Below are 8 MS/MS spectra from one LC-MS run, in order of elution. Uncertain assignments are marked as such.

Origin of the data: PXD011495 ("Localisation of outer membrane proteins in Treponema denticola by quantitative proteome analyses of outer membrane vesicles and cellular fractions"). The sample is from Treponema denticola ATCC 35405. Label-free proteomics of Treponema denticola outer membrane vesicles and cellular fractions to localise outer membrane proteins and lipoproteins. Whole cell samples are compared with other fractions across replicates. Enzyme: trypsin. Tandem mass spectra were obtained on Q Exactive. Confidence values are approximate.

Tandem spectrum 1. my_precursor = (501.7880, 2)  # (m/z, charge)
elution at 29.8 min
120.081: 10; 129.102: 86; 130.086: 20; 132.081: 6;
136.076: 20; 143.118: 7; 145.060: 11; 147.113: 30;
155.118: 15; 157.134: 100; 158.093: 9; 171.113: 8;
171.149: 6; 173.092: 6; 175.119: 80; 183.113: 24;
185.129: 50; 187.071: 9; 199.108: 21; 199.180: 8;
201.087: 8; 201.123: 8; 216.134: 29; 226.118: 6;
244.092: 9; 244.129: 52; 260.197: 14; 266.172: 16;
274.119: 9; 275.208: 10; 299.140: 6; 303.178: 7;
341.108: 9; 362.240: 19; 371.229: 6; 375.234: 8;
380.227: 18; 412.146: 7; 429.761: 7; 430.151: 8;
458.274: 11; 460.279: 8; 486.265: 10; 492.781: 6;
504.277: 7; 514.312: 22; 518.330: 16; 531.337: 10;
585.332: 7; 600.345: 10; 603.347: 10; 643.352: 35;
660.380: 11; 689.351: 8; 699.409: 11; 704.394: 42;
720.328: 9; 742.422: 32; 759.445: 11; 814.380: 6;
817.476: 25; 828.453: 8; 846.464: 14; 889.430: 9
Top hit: SGVVESLRR
Confidence: fairly high
Elemental formula: C41H75N15O14; Matched intensity: 34%; Backbone bonds with an ion: 6 of 8; From protein: LysM domain protein (TDE_0018, Q73RR7); Observed mass: 1001.561 Da
Explained peaks:
120.081: 10 [none]; 129.102: 86 [none]; 130.086: 20 [none]; 132.081: 6 [none];
136.076: 20 [none]; 143.118: 7 [none]; 145.060: 11 [b(2)]; 147.113: 30 [none];
155.118: 15 [none]; 157.134: 100 [none]; 158.093: 9 [y(1)-NH3]; 171.113: 8 [none];
171.149: 6 [none]; 173.092: 6 [none]; 175.119: 80 [y(1)]; 183.113: 24 [none];
185.129: 50 [none]; 187.071: 9 [none]; 199.108: 21 [none]; 199.180: 8 [none];
201.087: 8 [none]; 201.123: 8 [none]; 216.134: 29 [a(3)]; 226.118: 6 [b(3)-H2O];
244.092: 9 [none]; 244.129: 52 [b(3)]; 260.197: 14 [none]; 266.172: 16 [y(4)++];
274.119: 9 [none]; 275.208: 10 [none]; 299.140: 6 [none]; 303.178: 7 [none];
341.108: 9 [none]; 362.240: 19 [none]; 371.229: 6 [none]; 375.234: 8 [none];
380.227: 18 [y(6)++]; 412.146: 7 [none]; 429.761: 7 [y(7)++]; 430.151: 8 [none];
458.274: 11 [y(8)++]; 460.279: 8 [none]; 486.265: 10 [ESLR internal]; 492.781: 6 [parent-H2O++];
504.277: 7 [none]; 514.312: 22 [y(4)-NH3]; 518.330: 16 [none]; 531.337: 10 [y(4)];
585.332: 7 [none]; 600.345: 10 [none]; 603.347: 10 [none]; 643.352: 35 [y(5)-NH3];
660.380: 11 [y(5)]; 689.351: 8 [none]; 699.409: 11 [none]; 704.394: 42 [none];
720.328: 9 [none]; 742.422: 32 [y(6)-NH3]; 759.445: 11 [y(6)]; 814.380: 6 [none];
817.476: 25 [none]; 828.453: 8 [b(8)]; 846.464: 14 [none]; 889.430: 9 [none]

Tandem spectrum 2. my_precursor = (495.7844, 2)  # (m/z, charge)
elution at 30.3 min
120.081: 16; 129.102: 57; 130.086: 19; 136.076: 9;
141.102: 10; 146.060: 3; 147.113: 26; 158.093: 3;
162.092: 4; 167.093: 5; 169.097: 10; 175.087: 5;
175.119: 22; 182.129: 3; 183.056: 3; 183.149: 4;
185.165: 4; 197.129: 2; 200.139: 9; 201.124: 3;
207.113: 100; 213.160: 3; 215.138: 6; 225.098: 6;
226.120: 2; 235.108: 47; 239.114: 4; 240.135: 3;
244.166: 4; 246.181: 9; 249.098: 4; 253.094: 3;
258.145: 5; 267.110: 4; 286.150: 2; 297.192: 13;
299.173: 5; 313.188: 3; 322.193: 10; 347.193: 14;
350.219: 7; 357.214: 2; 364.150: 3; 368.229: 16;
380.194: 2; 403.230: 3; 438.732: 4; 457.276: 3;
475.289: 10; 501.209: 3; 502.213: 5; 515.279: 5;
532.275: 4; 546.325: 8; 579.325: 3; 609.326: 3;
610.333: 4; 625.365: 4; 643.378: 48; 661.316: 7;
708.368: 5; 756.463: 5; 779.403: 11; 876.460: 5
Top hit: SFIPAKAEK
Confidence: high
Elemental formula: C46H75N11O13; Matched intensity: 68%; Backbone bonds with an ion: 6 of 8; From protein: Chemotaxis protein CheA (cheA, F7IW68); Observed mass: 989.554 Da
Explained peaks:
120.081: 16 [F immonium]; 129.102: 57 [y(1)-H2O]; 130.086: 19 [y(1)-NH3]; 136.076: 9 [none];
141.102: 10 [PA-CO internal]; 146.060: 3 [none]; 147.113: 26 [y(1)]; 158.093: 3 [none];
162.092: 4 [none]; 167.093: 5 [none]; 169.097: 10 [PA internal]; 175.087: 5 [none];
175.119: 22 [none]; 182.129: 3 [none]; 183.056: 3 [none]; 183.149: 4 [none];
185.165: 4 [none]; 197.129: 2 [none]; 200.139: 9 [AK internal]; 201.124: 3 [none];
207.113: 100 [a(2)]; 213.160: 3 [none]; 215.138: 6 [none]; 225.098: 6 [none];
226.120: 2 [none]; 235.108: 47 [b(2)]; 239.114: 4 [none]; 240.135: 3 [none];
244.166: 4 [none]; 246.181: 9 [none]; 249.098: 4 [none]; 253.094: 3 [none];
258.145: 5 [y(2)-H2O]; 267.110: 4 [none]; 286.150: 2 [none]; 297.192: 13 [PAK internal];
299.173: 5 [none]; 313.188: 3 [y(6)-H2O++]; 322.193: 10 [y(6)++]; 347.193: 14 [y(3)];
350.219: 7 [none]; 357.214: 2 [none]; 364.150: 3 [none]; 368.229: 16 [PAKA internal];
380.194: 2 [none]; 403.230: 3 [none]; 438.732: 4 [none]; 457.276: 3 [y(4)-H2O];
475.289: 10 [y(4)]; 501.209: 3 [none]; 502.213: 5 [none]; 515.279: 5 [none];
532.275: 4 [none]; 546.325: 8 [y(5)]; 579.325: 3 [none]; 609.326: 3 [none];
610.333: 4 [none]; 625.365: 4 [y(6)-H2O]; 643.378: 48 [y(6)]; 661.316: 7 [none];
708.368: 5 [none]; 756.463: 5 [y(7)]; 779.403: 11 [none]; 876.460: 5 [none]

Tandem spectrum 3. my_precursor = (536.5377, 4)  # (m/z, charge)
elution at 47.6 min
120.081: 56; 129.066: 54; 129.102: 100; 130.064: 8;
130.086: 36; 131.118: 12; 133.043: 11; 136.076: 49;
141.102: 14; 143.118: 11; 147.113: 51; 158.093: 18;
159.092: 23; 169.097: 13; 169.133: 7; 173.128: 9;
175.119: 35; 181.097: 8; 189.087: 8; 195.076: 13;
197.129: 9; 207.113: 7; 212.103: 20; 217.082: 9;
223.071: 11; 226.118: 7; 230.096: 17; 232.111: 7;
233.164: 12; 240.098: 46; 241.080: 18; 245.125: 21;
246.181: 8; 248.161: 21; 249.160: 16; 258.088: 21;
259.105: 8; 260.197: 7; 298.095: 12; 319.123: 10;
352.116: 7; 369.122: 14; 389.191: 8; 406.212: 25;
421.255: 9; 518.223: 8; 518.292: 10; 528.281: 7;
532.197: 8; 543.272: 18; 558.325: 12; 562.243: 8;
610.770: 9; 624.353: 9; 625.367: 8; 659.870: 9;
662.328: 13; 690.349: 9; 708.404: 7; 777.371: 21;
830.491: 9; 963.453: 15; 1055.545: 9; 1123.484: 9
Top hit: VKEEGGQPAVARPMFQGITK
Confidence: fairly high
Elemental formula: C94H155N27O28S; Matched intensity: 28%; Backbone bonds with an ion: 6 of 19; From protein: DNA-directed RNA polymerase subunit beta' (rpoC, Q73JJ8); Observed mass: 2142.122 Da
Explained peaks:
120.081: 56 [F immonium]; 129.066: 54 [none]; 129.102: 100 [y(1)-H2O]; 130.064: 8 [none];
130.086: 36 [y(1)-NH3]; 131.118: 12 [none]; 133.043: 11 [none]; 136.076: 49 [none];
141.102: 14 [none]; 143.118: 11 [none]; 147.113: 51 [y(1)]; 158.093: 18 [none];
159.092: 23 [none]; 169.097: 13 [none]; 169.133: 7 [none]; 173.128: 9 [none];
175.119: 35 [none]; 181.097: 8 [none]; 189.087: 8 [none]; 195.076: 13 [none];
197.129: 9 [none]; 207.113: 7 [none]; 212.103: 20 [none]; 217.082: 9 [none];
223.071: 11 [none]; 226.118: 7 [none]; 230.096: 17 [none]; 232.111: 7 [none];
233.164: 12 [none]; 240.098: 46 [none]; 241.080: 18 [none]; 245.125: 21 [none];
246.181: 8 [none]; 248.161: 21 [y(2)]; 249.160: 16 [none]; 258.088: 21 [none];
259.105: 8 [none]; 260.197: 7 [none]; 298.095: 12 [none]; 319.123: 10 [none];
352.116: 7 [none]; 369.122: 14 [none]; 389.191: 8 [none]; 406.212: 25 [none];
421.255: 9 [none]; 518.223: 8 [none]; 518.292: 10 [none]; 528.281: 7 [none];
532.197: 8 [none]; 543.272: 18 [b(5)]; 558.325: 12 [none]; 562.243: 8 [none];
610.770: 9 [none]; 624.353: 9 [y(11)++]; 625.367: 8 [none]; 659.870: 9 [y(12)++];
662.328: 13 [none]; 690.349: 9 [none]; 708.404: 7 [y(13)++]; 777.371: 21 [none];
830.491: 9 [none]; 963.453: 15 [none]; 1055.545: 9 [none]; 1123.484: 9 [none]

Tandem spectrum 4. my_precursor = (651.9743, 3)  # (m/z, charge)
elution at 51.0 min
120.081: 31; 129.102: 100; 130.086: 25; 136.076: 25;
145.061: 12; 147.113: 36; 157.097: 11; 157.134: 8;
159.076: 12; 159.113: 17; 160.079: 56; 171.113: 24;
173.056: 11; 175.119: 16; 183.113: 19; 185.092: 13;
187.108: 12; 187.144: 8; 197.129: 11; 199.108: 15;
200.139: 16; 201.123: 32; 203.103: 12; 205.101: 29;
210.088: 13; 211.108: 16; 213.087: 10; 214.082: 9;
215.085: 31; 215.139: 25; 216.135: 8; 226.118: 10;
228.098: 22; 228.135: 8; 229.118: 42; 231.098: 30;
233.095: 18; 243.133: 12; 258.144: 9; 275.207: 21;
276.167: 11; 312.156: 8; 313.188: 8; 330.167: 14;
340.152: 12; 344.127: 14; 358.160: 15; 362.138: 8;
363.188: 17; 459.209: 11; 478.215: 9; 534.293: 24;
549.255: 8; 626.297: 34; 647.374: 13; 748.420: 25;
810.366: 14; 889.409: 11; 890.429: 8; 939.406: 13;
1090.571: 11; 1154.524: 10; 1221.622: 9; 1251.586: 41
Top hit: MTEVEIPSKENFADSEK
Confidence: high
Elemental formula: C83H132N20O32S; Matched intensity: 46%; Backbone bonds with an ion: 10 of 16; From protein: Uncharacterized protein (TDE_2048, Q73L18); Observed mass: 1952.901 Da
Explained peaks:
120.081: 31 [F immonium]; 129.102: 100 [y(1)-H2O]; 130.086: 25 [y(1)-NH3]; 136.076: 25 [none];
145.061: 12 [none]; 147.113: 36 [y(1)]; 157.097: 11 [none]; 157.134: 8 [none];
159.076: 12 [none]; 159.113: 17 [none]; 160.079: 56 [none]; 171.113: 24 [none];
173.056: 11 [none]; 175.119: 16 [none]; 183.113: 19 [none]; 185.092: 13 [none];
187.108: 12 [none]; 187.144: 8 [none]; 197.129: 11 [none]; 199.108: 15 [none];
200.139: 16 [none]; 201.123: 32 [none]; 203.103: 12 [none]; 205.101: 29 [a(2)];
210.088: 13 [none]; 211.108: 16 [none]; 213.087: 10 [none]; 214.082: 9 [none];
215.085: 31 [b(2)-H2O]; 215.139: 25 [none]; 216.135: 8 [none]; 226.118: 10 [none];
228.098: 22 [none]; 228.135: 8 [none]; 229.118: 42 [none]; 231.098: 30 [y(4)-NH3++];
233.095: 18 [b(2)]; 243.133: 12 [none]; 258.144: 9 [y(2)-H2O]; 275.207: 21 [none];
276.167: 11 [none]; 312.156: 8 [TEV-H2O internal]; 313.188: 8 [PSK internal]; 330.167: 14 [TEV internal];
340.152: 12 [y(6)-NH3++]; 344.127: 14 [b(3)-H2O]; 358.160: 15 [EVE internal]; 362.138: 8 [b(3)];
363.188: 17 [y(3)]; 459.209: 11 [TEVE internal]; 478.215: 9 [y(4)]; 534.293: 24 [none];
549.255: 8 [y(5)]; 626.297: 34 [y(11)++]; 647.374: 13 [none]; 748.420: 25 [none];
810.366: 14 [y(7)]; 889.409: 11 [none]; 890.429: 8 [none]; 939.406: 13 [y(8)];
1090.571: 11 [none]; 1154.524: 10 [y(10)]; 1221.622: 9 [none]; 1251.586: 41 [y(11)]

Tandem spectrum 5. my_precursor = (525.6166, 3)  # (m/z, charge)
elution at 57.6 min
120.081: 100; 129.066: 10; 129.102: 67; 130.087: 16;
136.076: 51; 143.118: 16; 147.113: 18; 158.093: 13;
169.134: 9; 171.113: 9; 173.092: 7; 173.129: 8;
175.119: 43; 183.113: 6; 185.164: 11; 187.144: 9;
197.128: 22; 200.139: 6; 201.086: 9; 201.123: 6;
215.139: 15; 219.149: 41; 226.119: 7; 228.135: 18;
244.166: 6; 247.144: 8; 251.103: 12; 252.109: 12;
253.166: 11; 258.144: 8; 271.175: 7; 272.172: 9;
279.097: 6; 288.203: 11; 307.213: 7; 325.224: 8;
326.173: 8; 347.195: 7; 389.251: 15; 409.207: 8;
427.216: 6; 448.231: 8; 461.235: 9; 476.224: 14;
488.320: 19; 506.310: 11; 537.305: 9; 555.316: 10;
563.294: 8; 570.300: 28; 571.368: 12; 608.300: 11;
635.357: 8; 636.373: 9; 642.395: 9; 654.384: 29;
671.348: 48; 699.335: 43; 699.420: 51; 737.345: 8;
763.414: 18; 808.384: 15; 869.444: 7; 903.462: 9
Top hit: KPVETVIAEFNAEK
Confidence: high
Elemental formula: C71H115N17O23; Matched intensity: 33%; Backbone bonds with an ion: 9 of 13; From protein: Transcription-repair-coupling factor (mfd, Q73N68); Observed mass: 1573.828 Da
Explained peaks:
120.081: 100 [F immonium]; 129.066: 10 [none]; 129.102: 67 [y(1)-H2O]; 130.087: 16 [y(1)-NH3];
136.076: 51 [none]; 143.118: 16 [none]; 147.113: 18 [y(1)]; 158.093: 13 [none];
169.134: 9 [none]; 171.113: 9 [none]; 173.092: 7 [none]; 173.129: 8 [none];
175.119: 43 [none]; 183.113: 6 [none]; 185.164: 11 [none]; 187.144: 9 [none];
197.128: 22 [none]; 200.139: 6 [none]; 201.086: 9 [none]; 201.123: 6 [none];
215.139: 15 [none]; 219.149: 41 [none]; 226.119: 7 [none]; 228.135: 18 [none];
244.166: 6 [none]; 247.144: 8 [none]; 251.103: 12 [none]; 252.109: 12 [none];
253.166: 11 [none]; 258.144: 8 [y(2)-H2O]; 271.175: 7 [none]; 272.172: 9 [none];
279.097: 6 [none]; 288.203: 11 [none]; 307.213: 7 [b(3)-H2O]; 325.224: 8 [b(3)];
326.173: 8 [PVE internal]; 347.195: 7 [y(3)]; 389.251: 15 [none]; 409.207: 8 [none];
427.216: 6 [PVET internal]; 448.231: 8 [none]; 461.235: 9 [y(4)]; 476.224: 14 [none];
488.320: 19 [none]; 506.310: 11 [none]; 537.305: 9 [b(5)-H2O]; 555.316: 10 [b(5)];
563.294: 8 [none]; 570.300: 28 [none]; 571.368: 12 [none]; 608.300: 11 [y(5)];
635.357: 8 [none]; 636.373: 9 [b(6)-H2O]; 642.395: 9 [none]; 654.384: 29 [b(6)];
671.348: 48 [none]; 699.335: 43 [none]; 699.420: 51 [none]; 737.345: 8 [y(6)];
763.414: 18 [none]; 808.384: 15 [y(7)]; 869.444: 7 [none]; 903.462: 9 [y(8)-H2O]

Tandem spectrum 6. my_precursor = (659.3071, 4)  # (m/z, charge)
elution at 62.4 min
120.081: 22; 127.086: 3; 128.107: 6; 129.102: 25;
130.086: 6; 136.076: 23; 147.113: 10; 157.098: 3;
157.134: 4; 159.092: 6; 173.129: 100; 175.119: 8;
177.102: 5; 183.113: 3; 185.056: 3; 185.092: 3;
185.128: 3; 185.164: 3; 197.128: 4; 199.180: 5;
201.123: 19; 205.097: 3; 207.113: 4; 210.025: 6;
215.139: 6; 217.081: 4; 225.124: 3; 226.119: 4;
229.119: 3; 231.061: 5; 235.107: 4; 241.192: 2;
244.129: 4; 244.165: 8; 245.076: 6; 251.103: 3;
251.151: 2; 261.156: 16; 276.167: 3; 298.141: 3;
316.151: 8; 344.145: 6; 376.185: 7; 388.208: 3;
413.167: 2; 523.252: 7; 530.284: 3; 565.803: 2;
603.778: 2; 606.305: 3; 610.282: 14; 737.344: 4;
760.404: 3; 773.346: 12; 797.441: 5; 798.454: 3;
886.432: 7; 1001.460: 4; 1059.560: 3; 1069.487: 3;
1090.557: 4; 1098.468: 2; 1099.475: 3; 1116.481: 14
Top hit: no confident match
Observed mass: 2633.199 Da

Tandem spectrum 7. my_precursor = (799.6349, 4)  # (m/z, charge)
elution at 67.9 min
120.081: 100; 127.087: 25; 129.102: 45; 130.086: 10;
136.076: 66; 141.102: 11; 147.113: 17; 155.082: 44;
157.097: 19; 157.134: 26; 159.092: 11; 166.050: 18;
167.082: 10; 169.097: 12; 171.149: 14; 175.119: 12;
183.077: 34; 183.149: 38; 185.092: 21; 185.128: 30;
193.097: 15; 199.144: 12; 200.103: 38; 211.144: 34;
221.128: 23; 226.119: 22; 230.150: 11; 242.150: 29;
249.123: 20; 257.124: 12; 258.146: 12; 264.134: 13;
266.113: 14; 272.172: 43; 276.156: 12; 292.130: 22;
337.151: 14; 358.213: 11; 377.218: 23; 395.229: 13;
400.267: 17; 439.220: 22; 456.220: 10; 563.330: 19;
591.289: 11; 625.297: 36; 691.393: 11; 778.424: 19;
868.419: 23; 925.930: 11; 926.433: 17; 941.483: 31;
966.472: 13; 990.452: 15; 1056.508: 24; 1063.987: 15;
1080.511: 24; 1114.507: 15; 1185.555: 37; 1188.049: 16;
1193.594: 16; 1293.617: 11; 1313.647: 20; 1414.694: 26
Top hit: none found
Observed mass: 3194.510 Da

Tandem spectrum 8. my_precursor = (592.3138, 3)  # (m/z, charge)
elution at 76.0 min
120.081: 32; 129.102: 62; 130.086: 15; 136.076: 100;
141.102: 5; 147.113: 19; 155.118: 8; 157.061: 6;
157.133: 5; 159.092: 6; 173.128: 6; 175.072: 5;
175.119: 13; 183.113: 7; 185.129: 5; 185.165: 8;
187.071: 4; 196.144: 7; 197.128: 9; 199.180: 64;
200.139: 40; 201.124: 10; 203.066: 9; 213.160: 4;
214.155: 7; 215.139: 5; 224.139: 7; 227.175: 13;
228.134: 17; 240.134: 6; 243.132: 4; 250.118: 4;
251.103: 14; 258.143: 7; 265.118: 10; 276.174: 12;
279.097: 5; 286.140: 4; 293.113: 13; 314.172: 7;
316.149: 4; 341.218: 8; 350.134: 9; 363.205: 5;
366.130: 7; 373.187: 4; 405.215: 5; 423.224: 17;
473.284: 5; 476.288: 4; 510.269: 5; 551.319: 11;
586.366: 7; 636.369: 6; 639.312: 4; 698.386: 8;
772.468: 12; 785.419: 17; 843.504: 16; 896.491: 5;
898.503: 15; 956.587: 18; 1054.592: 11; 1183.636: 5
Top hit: LLSDYEGVLSFKFEK
Confidence: high
Elemental formula: C84H127N17O25; Matched intensity: 67%; Backbone bonds with an ion: 9 of 14; From protein: Lipoprotein, putative (TDE_1404, Q73MV3); Observed mass: 1773.920 Da
Explained peaks:
120.081: 32 [F immonium]; 129.102: 62 [y(1)-H2O]; 130.086: 15 [y(1)-NH3]; 136.076: 100 [Y immonium];
141.102: 5 [none]; 147.113: 19 [y(1)]; 155.118: 8 [none]; 157.061: 6 [none];
157.133: 5 [none]; 159.092: 6 [none]; 173.128: 6 [LS-CO internal]; 175.072: 5 [SD-CO internal];
175.119: 13 [none]; 183.113: 7 [LS-H2O internal]; 185.129: 5 [none]; 185.165: 8 [VL-CO internal];
187.071: 4 [EG internal]; 196.144: 7 [none]; 197.128: 9 [none]; 199.180: 64 [a(2)];
200.139: 40 [none]; 201.124: 10 [LS internal]; 203.066: 9 [SD internal]; 213.160: 4 [VL internal];
214.155: 7 [none]; 215.139: 5 [none]; 224.139: 7 [none]; 227.175: 13 [b(2)];
228.134: 17 [none]; 240.134: 6 [none]; 243.132: 4 [none]; 250.118: 4 [none];
251.103: 14 [DY-CO internal]; 258.143: 7 [y(2)-H2O]; 265.118: 10 [YE-CO internal]; 276.174: 12 [none];
279.097: 5 [DY internal]; 286.140: 4 [EGV internal]; 293.113: 13 [YE internal]; 314.172: 7 [none];
316.149: 4 [LSD internal]; 341.218: 8 [none]; 350.134: 9 [YEG internal]; 363.205: 5 [SFK internal];
366.130: 7 [SDY internal]; 373.187: 4 [none]; 405.215: 5 [y(3)-H2O]; 423.224: 17 [y(3)];
473.284: 5 [none]; 476.288: 4 [LSFK internal]; 510.269: 5 [SFKF internal]; 551.319: 11 [y(4)];
586.366: 7 [none]; 636.369: 6 [none]; 639.312: 4 [none]; 698.386: 8 [y(5)];
772.468: 12 [none]; 785.419: 17 [y(6)]; 843.504: 16 [none]; 896.491: 5 [none];
898.503: 15 [y(7)]; 956.587: 18 [none]; 1054.592: 11 [y(9)]; 1183.636: 5 [y(10)]
Probable co-eluting peptide: NILASVLAVQR, 2+, precursor 592.36. Ions: y(1) 175.119, b(2) 228.134, b(3) 341.218, y(4) 473.284, y(5) 586.366, y(7) 772.468, y(8) 843.504, y(9) 956.587